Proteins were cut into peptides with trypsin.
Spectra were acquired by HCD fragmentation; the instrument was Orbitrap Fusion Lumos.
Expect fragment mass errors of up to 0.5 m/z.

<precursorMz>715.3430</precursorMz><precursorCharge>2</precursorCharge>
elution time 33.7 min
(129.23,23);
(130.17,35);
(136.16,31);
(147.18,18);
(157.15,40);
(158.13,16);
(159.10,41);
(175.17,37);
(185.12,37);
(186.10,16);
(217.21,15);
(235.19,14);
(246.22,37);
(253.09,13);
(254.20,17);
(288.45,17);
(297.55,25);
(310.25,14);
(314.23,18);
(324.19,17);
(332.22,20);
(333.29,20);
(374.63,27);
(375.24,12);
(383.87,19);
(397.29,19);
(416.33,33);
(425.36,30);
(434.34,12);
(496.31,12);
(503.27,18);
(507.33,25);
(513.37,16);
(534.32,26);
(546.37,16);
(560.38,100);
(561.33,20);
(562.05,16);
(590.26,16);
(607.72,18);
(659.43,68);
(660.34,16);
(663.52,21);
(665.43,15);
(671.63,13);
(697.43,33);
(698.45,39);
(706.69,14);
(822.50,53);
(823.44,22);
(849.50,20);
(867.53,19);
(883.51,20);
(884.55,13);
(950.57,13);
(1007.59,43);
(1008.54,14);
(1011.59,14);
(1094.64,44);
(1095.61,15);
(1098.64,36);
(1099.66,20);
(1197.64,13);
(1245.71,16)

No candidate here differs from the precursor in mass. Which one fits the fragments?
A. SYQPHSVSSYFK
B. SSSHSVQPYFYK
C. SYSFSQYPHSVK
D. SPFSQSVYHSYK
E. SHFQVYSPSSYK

Answer: D
b and y ions matched to peaks: 3 for A, 5 for B, 6 for C, 13 for D and 8 for E.

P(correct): 99%
Annotated peaks: 147.18 is y1 | 310.25 is y2 | 397.29 is y3 | 534.32 is y4 | 697.43 is y5 | 883.51 is y7 | 1011.59 is y8 | 1098.64 is y9 | 1245.71 is y10 | 185.12 is b2 | 332.22 is b3 | 129.23 is y1-18 | 314.23 is b3-18 | 157.15 is a2 | 706.69 is p-18(2+) | 136.16 is imm(Y) | 884.55 is y7 M+1 | 1099.66 is y9 M+1